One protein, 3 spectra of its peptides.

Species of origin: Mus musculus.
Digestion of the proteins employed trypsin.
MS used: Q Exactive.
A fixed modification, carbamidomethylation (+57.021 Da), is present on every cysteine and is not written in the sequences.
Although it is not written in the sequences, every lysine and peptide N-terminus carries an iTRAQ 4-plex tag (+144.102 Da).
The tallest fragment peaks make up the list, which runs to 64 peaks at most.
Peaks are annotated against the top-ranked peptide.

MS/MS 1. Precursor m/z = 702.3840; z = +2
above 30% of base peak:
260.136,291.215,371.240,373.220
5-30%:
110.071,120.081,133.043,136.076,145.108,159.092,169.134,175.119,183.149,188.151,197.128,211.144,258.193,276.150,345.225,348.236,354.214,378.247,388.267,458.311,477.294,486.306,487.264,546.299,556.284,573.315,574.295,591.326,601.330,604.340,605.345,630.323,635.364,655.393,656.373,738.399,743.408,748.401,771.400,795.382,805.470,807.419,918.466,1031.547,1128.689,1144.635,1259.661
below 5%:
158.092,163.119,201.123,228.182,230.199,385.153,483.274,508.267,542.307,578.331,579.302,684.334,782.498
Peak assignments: 175.119: y1, 371.240: y3, 656.373: y6, 771.400: y7, 918.466: y8, 1031.547: y9, 1144.635: y10, 260.136: b1, 373.220: b2, 486.306: b3, 748.401: b5, 158.092: y1-NH3, 354.214: y3-NH3, 345.225: a2, 458.311: a3, 169.134: int. PV-CO, 197.128: int. PV, 120.081: F immonium, 145.108: whole tag
Hits:
1. DLIFDLGDPVR [99%]

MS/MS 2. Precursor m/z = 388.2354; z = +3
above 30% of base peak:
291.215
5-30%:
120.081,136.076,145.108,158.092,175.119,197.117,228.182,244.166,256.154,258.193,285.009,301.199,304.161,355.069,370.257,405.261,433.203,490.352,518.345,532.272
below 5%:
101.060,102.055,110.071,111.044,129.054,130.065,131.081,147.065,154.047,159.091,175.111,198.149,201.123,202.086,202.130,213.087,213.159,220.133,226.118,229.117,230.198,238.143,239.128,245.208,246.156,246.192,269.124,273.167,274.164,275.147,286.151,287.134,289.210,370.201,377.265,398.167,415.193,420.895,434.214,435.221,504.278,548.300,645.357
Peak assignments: 175.119: y1, 304.161: y2, 433.203: y3, 532.272: y4, 645.357: y5, 258.193: b1, 405.261: b2, 518.345: b3, 158.092: y1-NH3, 286.151: y2-H2O, 287.134: y2-NH3, 415.193: y3-H2O, 230.198: a1, 377.265: a2, 490.352: a3, 102.055: E immonium, 120.081: F immonium, 145.108: whole tag
Hits:
1. LFLIVEER [99%]

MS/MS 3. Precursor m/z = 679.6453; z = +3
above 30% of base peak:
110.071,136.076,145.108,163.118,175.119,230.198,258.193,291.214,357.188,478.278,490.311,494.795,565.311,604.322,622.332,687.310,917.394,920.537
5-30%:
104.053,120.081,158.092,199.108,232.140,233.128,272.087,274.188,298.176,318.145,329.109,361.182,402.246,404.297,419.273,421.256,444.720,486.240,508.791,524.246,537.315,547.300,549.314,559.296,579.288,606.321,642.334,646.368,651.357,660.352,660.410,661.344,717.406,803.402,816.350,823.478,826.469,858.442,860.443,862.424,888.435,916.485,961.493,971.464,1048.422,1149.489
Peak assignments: 175.119: y1, 232.140: y2, 361.182: y3, 524.246: y4, 687.310: y5, 816.350: y6, 917.394: y7, 1149.489: y9, 559.296: b3, 660.352: b4, 888.435: b6, 444.720: b6 2+, 158.092: y1-NH3, 642.334: b4-H2O, 971.464: b7-H2O, 486.240: b7-H2O 2+, 860.443: a6, 104.053: M immonium, 136.076: Y immonium, 145.108: whole tag
Hits:
1. REETPMTMTEYYEGR [99%]

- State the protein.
  Dynein regulatory complex subunit 7 (Drc7, Q6V3W6).

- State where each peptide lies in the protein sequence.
  DLIFDLGDPVR (361-371), REETPMTMTEYYEGR (543-557), LFLIVEER (610-617).

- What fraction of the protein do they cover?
  They cover 4% of the protein, 34 of its 876 residues.